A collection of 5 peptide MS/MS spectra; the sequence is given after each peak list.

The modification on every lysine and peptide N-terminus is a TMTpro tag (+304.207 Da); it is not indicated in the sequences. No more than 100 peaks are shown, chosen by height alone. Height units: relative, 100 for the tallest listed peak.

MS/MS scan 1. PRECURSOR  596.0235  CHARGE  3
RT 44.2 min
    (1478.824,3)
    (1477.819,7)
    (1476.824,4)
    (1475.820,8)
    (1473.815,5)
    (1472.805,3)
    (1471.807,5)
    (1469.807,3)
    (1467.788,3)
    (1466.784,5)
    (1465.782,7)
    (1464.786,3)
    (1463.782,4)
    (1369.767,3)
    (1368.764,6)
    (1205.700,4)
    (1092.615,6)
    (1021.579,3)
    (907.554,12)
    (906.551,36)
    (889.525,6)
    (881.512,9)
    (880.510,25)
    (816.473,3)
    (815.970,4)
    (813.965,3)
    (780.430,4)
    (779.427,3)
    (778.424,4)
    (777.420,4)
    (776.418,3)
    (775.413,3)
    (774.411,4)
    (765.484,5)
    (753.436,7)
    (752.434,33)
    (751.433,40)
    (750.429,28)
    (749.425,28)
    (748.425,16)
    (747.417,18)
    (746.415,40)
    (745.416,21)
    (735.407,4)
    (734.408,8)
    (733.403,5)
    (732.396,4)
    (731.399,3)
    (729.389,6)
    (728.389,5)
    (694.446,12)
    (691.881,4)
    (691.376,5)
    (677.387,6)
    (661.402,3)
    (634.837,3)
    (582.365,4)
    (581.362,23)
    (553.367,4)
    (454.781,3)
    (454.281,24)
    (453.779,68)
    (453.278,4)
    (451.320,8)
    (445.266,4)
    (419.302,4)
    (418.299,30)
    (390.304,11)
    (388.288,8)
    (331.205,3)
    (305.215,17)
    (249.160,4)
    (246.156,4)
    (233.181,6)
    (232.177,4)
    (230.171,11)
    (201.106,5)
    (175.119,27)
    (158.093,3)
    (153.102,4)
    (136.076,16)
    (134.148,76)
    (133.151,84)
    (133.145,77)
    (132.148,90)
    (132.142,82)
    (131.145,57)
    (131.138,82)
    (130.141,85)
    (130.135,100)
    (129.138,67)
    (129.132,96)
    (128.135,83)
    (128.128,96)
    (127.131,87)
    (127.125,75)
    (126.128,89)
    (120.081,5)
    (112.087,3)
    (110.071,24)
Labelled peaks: 112.087 -> R-NH3 immonium, 126.128 -> reporter ion, 127.125 -> reporter ion, 127.131 -> reporter ion, 128.128 -> reporter ion, 128.135 -> reporter ion, 129.132 -> reporter ion, 129.138 -> reporter ion, 130.135 -> reporter ion, 130.141 -> reporter ion, 131.138 -> reporter ion, 131.145 -> reporter ion, 132.142 -> reporter ion, 132.148 -> reporter ion, 133.145 -> reporter ion, 133.151 -> reporter ion, 134.148 -> reporter ion, 136.076 -> Y immonium, 158.093 -> y1-NH3, 175.119 -> y1, 246.156 -> y2, 305.215 -> cleaved tag, 390.304 -> a1, 418.299 -> b1, 419.302 -> b1 isotope, 445.266 -> y5-NH3++, 453.779 -> y5++, 454.281 -> y5++ isotope, 454.781 -> y5++ 2nd isotope, 553.367 -> a2, 581.362 -> b2, 582.365 -> b2 isotope, 661.402 -> int PMK, 694.446 -> b3, 765.484 -> b4, 880.510 -> b5, 881.512 -> b5 isotope, 889.525 -> y5-NH3, 906.551 -> y5, 907.554 -> y5 isotope, 1021.579 -> y6, 1092.615 -> y7, 1205.700 -> y8, 1368.764 -> y9, 1369.767 -> y9 isotope
Putative IDs:
1. LYLADPMKAR | high, 99%
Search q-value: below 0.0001
Taxon: Homo sapiens
Neutral mass: 1785.049 Da

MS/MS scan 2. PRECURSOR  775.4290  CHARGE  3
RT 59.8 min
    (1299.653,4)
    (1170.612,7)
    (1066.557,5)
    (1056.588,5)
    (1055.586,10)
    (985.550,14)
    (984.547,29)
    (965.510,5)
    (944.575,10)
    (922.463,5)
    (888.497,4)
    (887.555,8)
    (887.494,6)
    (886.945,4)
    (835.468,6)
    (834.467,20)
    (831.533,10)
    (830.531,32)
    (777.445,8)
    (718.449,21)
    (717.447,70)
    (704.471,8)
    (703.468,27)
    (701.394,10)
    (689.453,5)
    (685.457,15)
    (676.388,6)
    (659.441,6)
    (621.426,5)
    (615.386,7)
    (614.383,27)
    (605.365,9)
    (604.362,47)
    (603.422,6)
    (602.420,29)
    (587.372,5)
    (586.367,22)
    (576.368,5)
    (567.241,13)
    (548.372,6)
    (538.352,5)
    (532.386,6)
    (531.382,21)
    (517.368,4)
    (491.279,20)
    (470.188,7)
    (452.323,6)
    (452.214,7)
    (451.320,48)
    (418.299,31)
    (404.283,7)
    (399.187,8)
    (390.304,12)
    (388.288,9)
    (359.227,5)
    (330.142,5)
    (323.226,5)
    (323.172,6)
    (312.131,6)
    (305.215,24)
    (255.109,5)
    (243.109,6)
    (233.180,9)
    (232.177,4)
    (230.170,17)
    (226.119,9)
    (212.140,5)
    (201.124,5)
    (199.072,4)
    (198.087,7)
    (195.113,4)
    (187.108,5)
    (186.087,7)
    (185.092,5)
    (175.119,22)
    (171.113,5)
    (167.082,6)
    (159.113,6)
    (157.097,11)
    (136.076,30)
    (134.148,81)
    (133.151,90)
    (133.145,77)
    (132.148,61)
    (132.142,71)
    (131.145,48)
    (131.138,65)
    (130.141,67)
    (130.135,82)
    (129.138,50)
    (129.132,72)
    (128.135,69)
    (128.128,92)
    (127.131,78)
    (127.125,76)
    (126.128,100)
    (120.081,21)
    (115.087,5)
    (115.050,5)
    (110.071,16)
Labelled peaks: 126.128 -> reporter ion, 127.125 -> reporter ion, 127.131 -> reporter ion, 128.128 -> reporter ion, 128.135 -> reporter ion, 129.132 -> reporter ion, 129.138 -> reporter ion, 130.135 -> reporter ion, 130.141 -> reporter ion, 131.138 -> reporter ion, 131.145 -> reporter ion, 132.142 -> reporter ion, 132.148 -> reporter ion, 133.145 -> reporter ion, 133.151 -> reporter ion, 134.148 -> reporter ion, 136.076 -> Y immonium, 243.109 -> int GGQ, 305.215 -> cleaved tag, 330.142 -> int GGQS, 451.320 -> y1, 452.323 -> y1 isotope, 491.279 -> b2, 576.368 -> a3, 604.362 -> b3, 605.365 -> b3 isotope, 614.383 -> y2, 615.386 -> y2 isotope, 689.453 -> a4, 717.447 -> b4, 718.449 -> b4 isotope, 777.445 -> y3, 830.531 -> b5, 831.533 -> b5 isotope, 834.467 -> y4, 835.468 -> y4 isotope, 887.555 -> b6, 944.575 -> b7, 965.510 -> y5, 1066.557 -> y6
Putative IDs:
1. GEILIGGQSVTMGYYK | high, 99%
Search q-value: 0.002
Taxon: Homo sapiens
Neutral mass: 2323.265 Da

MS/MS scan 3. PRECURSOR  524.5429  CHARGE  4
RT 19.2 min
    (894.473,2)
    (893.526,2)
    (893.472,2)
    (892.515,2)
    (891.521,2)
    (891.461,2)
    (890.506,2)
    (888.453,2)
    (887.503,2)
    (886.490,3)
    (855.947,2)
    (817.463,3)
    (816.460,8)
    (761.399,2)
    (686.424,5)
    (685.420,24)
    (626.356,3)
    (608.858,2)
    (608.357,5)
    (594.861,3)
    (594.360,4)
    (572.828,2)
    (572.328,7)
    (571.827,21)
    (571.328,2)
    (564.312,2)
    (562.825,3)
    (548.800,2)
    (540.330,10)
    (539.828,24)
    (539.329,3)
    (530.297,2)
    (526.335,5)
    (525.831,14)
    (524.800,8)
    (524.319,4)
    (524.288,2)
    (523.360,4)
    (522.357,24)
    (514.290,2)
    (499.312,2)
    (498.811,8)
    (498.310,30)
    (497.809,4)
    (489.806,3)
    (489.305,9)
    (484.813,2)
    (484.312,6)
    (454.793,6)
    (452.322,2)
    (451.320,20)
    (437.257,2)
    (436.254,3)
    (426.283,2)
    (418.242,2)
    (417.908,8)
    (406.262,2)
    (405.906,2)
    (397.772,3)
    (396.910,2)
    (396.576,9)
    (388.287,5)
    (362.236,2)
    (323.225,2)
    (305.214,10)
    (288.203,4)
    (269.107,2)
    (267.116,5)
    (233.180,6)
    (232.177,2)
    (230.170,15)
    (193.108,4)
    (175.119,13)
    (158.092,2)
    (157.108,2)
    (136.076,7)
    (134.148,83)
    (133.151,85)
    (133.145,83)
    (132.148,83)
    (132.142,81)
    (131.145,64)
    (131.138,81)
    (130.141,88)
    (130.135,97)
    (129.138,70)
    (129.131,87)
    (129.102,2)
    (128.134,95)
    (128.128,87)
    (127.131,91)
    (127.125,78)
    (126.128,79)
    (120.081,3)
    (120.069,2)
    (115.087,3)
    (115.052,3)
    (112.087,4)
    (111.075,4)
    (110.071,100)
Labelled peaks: 110.071 -> H immonium, 111.075 -> H immonium isotope, 126.128 -> reporter ion, 127.125 -> reporter ion, 127.131 -> reporter ion, 128.128 -> reporter ion, 128.134 -> reporter ion, 129.131 -> reporter ion, 129.138 -> reporter ion, 130.135 -> reporter ion, 130.141 -> reporter ion, 131.138 -> reporter ion, 131.145 -> reporter ion, 132.142 -> reporter ion, 132.148 -> reporter ion, 133.145 -> reporter ion, 133.151 -> reporter ion, 134.148 -> reporter ion, 136.076 -> Y immonium, 269.107 -> int HM, 305.214 -> cleaved tag, 362.236 -> b1, 397.772 -> b2++, 426.283 -> b3++, 451.320 -> y1, 452.322 -> y1 isotope, 454.793 -> b4++, 489.305 -> b5-H2O++, 489.806 -> b5-H2O++ isotope, 498.310 -> b5++, 498.811 -> b5++ isotope, 499.312 -> b5++ 2nd isotope, 522.357 -> y2, 523.360 -> y2 isotope, 562.825 -> b6-H2O++, 571.827 -> b6++, 572.328 -> b6++ isotope, 572.828 -> b6++ 2nd isotope, 685.420 -> y3, 686.424 -> y3 isotope, 816.460 -> y4, 817.463 -> y4 isotope
Putative IDs:
1. GKGGSM(ox)HMYAK | high, 99%
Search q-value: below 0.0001
Taxon: Homo sapiens
Neutral mass: 2094.142 Da

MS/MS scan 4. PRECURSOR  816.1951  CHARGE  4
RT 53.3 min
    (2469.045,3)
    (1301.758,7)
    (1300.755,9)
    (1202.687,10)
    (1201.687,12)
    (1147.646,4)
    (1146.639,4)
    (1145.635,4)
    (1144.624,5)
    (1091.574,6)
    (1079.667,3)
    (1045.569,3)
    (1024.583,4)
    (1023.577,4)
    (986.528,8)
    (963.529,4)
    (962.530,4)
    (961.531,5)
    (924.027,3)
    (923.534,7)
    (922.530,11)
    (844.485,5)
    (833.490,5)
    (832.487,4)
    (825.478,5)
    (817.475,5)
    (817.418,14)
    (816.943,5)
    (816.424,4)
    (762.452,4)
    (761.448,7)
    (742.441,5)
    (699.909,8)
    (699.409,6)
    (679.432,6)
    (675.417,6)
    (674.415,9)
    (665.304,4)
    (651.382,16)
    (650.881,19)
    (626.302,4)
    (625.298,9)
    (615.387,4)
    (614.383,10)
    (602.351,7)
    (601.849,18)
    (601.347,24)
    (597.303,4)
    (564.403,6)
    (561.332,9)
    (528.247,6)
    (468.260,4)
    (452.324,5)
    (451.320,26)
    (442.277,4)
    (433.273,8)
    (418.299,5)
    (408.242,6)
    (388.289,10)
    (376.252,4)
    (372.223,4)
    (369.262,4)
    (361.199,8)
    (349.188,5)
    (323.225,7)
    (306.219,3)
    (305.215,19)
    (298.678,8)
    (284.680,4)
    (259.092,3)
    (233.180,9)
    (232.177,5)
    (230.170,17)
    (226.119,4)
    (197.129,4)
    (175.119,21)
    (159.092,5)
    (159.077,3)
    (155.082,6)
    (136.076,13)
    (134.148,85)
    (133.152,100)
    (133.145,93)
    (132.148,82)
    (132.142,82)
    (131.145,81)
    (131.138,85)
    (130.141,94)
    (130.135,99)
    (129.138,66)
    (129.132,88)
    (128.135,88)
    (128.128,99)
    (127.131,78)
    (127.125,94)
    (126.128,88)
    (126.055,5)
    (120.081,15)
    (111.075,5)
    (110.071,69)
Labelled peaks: 110.071 -> H immonium, 111.075 -> H immonium isotope, 120.081 -> F immonium, 126.128 -> reporter ion, 127.125 -> reporter ion, 127.131 -> reporter ion, 128.128 -> reporter ion, 128.135 -> reporter ion, 129.132 -> reporter ion, 129.138 -> reporter ion, 130.135 -> reporter ion, 130.141 -> reporter ion, 131.138 -> reporter ion, 131.145 -> reporter ion, 132.142 -> reporter ion, 132.148 -> reporter ion, 133.145 -> reporter ion, 133.152 -> reporter ion, 134.148 -> reporter ion, 136.076 -> Y immonium, 159.092 -> W immonium, 305.215 -> cleaved tag, 306.219 -> cleaved tag isotope, 349.188 -> int PPPG, 369.262 -> b1++, 442.277 -> b2-NH3++, 451.320 -> y1, 452.324 -> y1 isotope, 528.247 -> int PPGFE, 601.347 -> b4++, 601.849 -> b4++ isotope, 602.351 -> b4++ 2nd isotope, 614.383 -> y2, 615.387 -> y2 isotope, 625.298 -> int PPPGFE, 626.302 -> int PPPGFE isotope, 650.881 -> b5++, 651.382 -> b5++ isotope, 665.304 -> int PPGFEH, 699.409 -> b6++, 699.909 -> b6++ isotope, 742.441 -> y3, 825.478 -> y4-CH4SO, 922.530 -> y5-CH4SO, 923.534 -> y5-CH4SO isotope, 986.528 -> y5, 1023.577 -> y6-CH4SO, 1024.583 -> y6-CH4SO isotope, 1201.687 -> b4, 1202.687 -> b4 isotope, 1300.755 -> b5, 1301.758 -> b5 isotope
Putative IDs:
1. KYWDVPPPGFEHITPM(ox)QYK | fairly high, 90%
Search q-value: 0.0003
Taxon: Homo sapiens
Neutral mass: 3260.751 Da

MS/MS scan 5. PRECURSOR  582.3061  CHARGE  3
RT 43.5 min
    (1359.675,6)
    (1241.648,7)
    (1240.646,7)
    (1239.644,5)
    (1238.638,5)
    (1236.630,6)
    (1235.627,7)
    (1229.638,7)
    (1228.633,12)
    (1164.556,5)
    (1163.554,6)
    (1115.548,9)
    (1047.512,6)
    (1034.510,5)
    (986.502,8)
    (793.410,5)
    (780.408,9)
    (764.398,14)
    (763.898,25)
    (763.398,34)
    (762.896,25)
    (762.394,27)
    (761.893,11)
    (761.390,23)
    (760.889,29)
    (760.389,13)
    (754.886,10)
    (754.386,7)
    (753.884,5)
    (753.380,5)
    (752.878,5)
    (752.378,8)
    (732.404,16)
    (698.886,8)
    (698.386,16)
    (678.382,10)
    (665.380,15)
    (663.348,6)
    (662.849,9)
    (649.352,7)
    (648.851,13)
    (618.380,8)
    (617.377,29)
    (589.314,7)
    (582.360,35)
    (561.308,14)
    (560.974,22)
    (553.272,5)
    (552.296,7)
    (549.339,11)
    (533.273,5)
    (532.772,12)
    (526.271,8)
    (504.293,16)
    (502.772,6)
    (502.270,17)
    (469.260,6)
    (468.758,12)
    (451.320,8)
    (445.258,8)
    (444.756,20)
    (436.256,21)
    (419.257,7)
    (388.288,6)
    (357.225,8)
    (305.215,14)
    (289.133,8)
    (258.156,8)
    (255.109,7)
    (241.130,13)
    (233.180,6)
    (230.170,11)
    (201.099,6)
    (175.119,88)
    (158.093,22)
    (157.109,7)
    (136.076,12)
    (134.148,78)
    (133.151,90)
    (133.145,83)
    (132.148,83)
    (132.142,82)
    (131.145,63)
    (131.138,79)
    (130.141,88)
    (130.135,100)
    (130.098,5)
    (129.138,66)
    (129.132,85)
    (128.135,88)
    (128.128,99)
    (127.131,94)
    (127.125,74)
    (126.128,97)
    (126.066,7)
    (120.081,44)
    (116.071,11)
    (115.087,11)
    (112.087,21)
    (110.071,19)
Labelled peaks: 112.087 -> R-NH3 immonium, 120.081 -> F immonium, 126.128 -> reporter ion, 127.125 -> reporter ion, 127.131 -> reporter ion, 128.128 -> reporter ion, 128.135 -> reporter ion, 129.132 -> reporter ion, 129.138 -> reporter ion, 130.135 -> reporter ion, 130.141 -> reporter ion, 131.138 -> reporter ion, 131.145 -> reporter ion, 132.142 -> reporter ion, 132.148 -> reporter ion, 133.145 -> reporter ion, 133.151 -> reporter ion, 134.148 -> reporter ion, 157.109 -> y1-H2O, 158.093 -> y1-NH3, 175.119 -> y1, 289.133 -> y2-NH3, 305.215 -> cleaved tag, 468.758 -> y7++, 469.260 -> y7++ isotope, 526.271 -> y8++, 552.296 -> y4, 560.974 -> prec-CH4SO+++, 561.308 -> prec-CH4SO+++ isotope, 665.380 -> y5, 762.394 -> y6-H2O, 780.408 -> y6, 1034.510 -> y8-NH3, 1163.554 -> y9-NH3, 1164.556 -> y9-NH3 isotope
Putative IDs:
1. M(ox)LEDRDLFVMR | high, 99%
Taxon: Homo sapiens
Neutral mass: 1743.896 Da

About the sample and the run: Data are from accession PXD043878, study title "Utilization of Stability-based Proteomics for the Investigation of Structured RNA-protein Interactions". This sample is of Homo sapiens origin. Conditions of this sample: strain: LNCaP; material: nuclear lysate. The proteins had been digested by trypsin. The mass spectrometer used was Orbitrap Exploris 480, with HCD as the fragmentation method.